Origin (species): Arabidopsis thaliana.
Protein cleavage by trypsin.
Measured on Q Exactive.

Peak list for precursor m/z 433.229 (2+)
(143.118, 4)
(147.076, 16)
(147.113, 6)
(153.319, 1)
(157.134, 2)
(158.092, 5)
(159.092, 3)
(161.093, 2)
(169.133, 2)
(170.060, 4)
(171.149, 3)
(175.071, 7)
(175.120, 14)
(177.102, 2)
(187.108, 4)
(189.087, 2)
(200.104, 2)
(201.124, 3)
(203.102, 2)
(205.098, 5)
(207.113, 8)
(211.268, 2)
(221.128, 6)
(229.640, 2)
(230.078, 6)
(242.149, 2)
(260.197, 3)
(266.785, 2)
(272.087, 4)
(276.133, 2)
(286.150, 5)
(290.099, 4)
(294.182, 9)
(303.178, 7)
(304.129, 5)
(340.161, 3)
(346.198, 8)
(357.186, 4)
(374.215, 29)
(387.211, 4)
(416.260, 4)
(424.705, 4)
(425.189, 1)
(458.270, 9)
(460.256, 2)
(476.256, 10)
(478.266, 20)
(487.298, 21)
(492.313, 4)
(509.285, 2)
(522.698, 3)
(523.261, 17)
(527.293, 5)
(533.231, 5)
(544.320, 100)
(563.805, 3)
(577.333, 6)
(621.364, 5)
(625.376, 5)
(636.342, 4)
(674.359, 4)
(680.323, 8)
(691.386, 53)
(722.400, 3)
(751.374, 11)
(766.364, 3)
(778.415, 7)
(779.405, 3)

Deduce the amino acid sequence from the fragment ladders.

The neutral mass is 864.443 Da for the 2+ precursor at m/z 433.229.

Beginning at water plus a proton (19.018), read the y ions from the C-terminus:
y1 175.120: +156.102 = R
y2 303.178: +128.058 = Q
y3 374.215: +71.037 = A
y4 487.298: +113.083 = L/I
y5 544.320: +57.022 = G
y6 691.386: +147.066 = F
y7 778.415: +87.029 = S
Gap from the last y ion to MH+: 87.04 = S

With a calculated mass of 864.445 Da, SSFGLAQR is the matched peptide. The steps do not tell L from I, so the letters chosen there are not shown by the ladders.

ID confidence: 99%
Peak identities: 175.120 (y1) | 303.178 (y2) | 374.215 (y3) | 487.298 (y4) | 544.320 (y5) | 691.386 (y6) | 346.198 (y6^2) | 778.415 (y7) | 175.071 (b2) | 158.092 (y1-NH3) | 286.150 (y2-NH3) | 357.186 (y3-NH3) | 527.293 (y5-NH3) | 674.359 (y6-NH3) | 304.129 (b3-H2O) | 147.076 (a2) | 177.102 (internal FG-CO) | 200.104 (internal AQ) | 205.098 (internal FG) | 242.149 (internal GLA)
Likely also present: GGDLGSFGR (2+, m/z 433.21): 230.078 (b3) | 523.261 (y5) | 636.342 (y6) | 751.374 (y7)